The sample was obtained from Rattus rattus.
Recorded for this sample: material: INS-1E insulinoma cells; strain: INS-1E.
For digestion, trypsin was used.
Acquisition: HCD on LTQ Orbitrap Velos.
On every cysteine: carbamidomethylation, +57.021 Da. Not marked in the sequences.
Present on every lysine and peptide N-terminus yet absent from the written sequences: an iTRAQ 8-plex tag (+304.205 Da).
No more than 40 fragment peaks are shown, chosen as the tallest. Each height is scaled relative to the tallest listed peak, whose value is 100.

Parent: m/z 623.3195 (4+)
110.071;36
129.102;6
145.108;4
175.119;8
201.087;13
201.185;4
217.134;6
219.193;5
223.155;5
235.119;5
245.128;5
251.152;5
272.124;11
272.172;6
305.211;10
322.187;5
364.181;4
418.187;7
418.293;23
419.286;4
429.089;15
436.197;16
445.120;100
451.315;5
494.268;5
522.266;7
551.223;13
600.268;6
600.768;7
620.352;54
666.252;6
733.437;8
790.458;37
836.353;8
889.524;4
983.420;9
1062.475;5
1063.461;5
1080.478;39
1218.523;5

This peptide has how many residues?
Number of residues: 20.

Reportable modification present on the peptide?
No, nothing to report.

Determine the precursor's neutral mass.
2489.249 Da, where the mass equals 4 times (m/z − 1.00728).

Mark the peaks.
b3+: 620.352
y9+: 1080.478
b5+: 790.458
H immonium: 110.071
b1+: 418.293
y3+: 436.197
y4+: 551.223
internal-AE: 201.087
internal-AEA: 272.124
cleaved tag: 305.211
y8+: 983.420
y7+: 836.353
b4+: 733.437
y1+: 175.119
y3-H2O+: 418.187
y10-H2O++ 13C: 600.768
y10-H2O++: 600.268
y5+: 666.252
internal-PF-CO: 217.134
y9-NH3+: 1063.461
internal-HP: 235.119
internal-LH-CO: 223.155
internal-ALH: 322.187
internal-LH: 251.152
y9-H2O+: 1062.475
internal-PF: 245.128
b6+: 889.524

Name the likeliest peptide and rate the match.
ISDLGVAEALHPFAVDDTCR
Confidence: high, 99%

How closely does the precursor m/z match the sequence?
Calculated m/z 623.3205 implies an error of -1.5 ppm.

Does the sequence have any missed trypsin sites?
No site was missed.

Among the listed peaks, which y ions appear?
y1, y3, y4, y5, y7, y8 and y9.